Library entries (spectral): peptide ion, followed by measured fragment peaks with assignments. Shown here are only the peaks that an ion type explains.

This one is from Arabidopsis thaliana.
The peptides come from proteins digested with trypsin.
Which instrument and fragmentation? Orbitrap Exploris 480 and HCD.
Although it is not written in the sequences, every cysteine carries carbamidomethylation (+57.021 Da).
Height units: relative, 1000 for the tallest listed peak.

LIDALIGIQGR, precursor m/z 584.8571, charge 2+
199.1787:799 <a2>
227.1719:370 <b2>
342.1932:159 <b3>
413.2333:351 <b4>
530.2953:673 <y5>
643.3853:761 <y6>
756.4579:329 <y7>
827.5055:333 <y8>
942.5300:1000 <y9>
Confidence: secure

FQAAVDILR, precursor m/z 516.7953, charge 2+
120.0791:1000 <Imm-F>
175.1168:128 <y1>
259.1042:90 <b2-NH3>
276.1308:234 <b2>
401.2821:98 <y3>
686.4084:250 <y6>
757.4443:761 <y7>
868.4736:113 <y8-NH3>
Confidence: secure